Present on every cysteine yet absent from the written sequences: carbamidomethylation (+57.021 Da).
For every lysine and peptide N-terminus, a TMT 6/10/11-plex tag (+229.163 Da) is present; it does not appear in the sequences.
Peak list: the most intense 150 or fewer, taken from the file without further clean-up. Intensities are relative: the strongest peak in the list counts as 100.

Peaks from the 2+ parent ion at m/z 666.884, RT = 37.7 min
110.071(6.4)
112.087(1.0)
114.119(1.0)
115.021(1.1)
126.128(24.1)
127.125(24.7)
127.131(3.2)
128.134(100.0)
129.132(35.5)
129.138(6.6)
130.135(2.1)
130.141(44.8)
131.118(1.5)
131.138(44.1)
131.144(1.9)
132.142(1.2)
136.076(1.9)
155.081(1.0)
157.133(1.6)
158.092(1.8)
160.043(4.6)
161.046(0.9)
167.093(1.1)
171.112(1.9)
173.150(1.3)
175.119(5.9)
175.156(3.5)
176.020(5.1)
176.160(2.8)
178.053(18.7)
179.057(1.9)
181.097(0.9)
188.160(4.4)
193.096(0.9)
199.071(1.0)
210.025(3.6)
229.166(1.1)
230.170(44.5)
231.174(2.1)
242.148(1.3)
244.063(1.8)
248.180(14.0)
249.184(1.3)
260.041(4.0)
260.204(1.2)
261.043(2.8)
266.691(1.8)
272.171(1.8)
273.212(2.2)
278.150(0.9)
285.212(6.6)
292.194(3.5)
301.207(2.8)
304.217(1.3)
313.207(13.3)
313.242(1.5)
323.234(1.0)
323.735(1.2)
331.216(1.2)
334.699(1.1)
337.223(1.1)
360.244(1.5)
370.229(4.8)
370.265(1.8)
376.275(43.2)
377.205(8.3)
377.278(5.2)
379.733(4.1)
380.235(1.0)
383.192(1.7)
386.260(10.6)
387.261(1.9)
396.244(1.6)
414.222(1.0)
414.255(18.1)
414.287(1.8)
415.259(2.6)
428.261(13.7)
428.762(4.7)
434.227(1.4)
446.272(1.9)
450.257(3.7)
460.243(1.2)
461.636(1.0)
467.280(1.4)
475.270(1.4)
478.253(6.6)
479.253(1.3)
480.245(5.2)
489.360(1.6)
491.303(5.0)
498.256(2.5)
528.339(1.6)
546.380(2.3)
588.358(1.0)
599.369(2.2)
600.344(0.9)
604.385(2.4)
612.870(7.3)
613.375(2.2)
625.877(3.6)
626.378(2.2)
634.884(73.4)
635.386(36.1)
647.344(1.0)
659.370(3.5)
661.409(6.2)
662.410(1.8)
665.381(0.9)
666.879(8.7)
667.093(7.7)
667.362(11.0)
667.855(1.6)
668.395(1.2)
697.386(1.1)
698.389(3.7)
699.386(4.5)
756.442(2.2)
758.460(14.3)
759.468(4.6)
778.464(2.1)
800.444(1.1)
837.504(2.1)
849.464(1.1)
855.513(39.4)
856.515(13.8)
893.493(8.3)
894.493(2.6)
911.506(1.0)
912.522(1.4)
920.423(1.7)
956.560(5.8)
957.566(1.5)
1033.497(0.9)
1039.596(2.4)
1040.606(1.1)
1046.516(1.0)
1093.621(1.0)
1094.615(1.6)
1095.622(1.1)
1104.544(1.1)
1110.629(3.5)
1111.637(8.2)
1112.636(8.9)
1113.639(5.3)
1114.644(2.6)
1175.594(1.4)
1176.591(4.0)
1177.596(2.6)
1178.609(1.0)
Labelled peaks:
* 128.134 = reporter ion
* 634.884 = precursor-CH4SO^2+
* 130.141 = reporter ion
* 230.170 = intact tag
* 131.138 = reporter ion
* 376.275 = y1
* 855.513 = y6
* 635.386 = precursor-CH4SO^2+ isotope
* 129.132 = reporter ion
* 127.125 = reporter ion
* 126.128 = reporter ion
* 414.255 = b2-CH4SO
* 758.460 = y5
* 856.515 = y6 isotope
* 428.261 = y6^2+
* 666.879 = precursor^2+
* 377.205 = b1
* 893.493 = b7-CH4SO
* 129.138 = reporter ion
* 478.253 = b2
* 661.409 = y4
* 956.560 = y7
* 377.278 = y1 isotope
* 480.245 = int(PPGLD)
* 491.303 = y2
* 428.762 = y6^2+ isotope
* 759.468 = y5 isotope
* 379.733 = y5^2+
* 450.257 = a2
* 127.131 = reporter ion
* 415.259 = b2-CH4SO isotope
* 894.493 = b7-CH4SO isotope
* 604.385 = y3
* 778.464 = b6-CH4SO
* 130.135 = reporter ion
* 837.504 = y6-H2O
* 231.174 = intact tag isotope
* 131.144 = reporter ion
* 662.410 = y4 isotope
* 383.192 = int(PGLD)
* 957.566 = y7 isotope
* 479.253 = b2 isotope
* 132.142 = reporter ion isotope
* 460.243 = b2-H2O
* 380.235 = y5^2+ isotope
* 665.381 = b5-CH4SO
Top hit: M[Oxidation]TPPGLDK - high
Calculated mass: 1331.7525 Da; Cleavages seen: 7 of 7; Precursor neutral mass: 1331.753 Da; Residues the ladder does not order: none

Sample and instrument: Digestion was done with trypsin.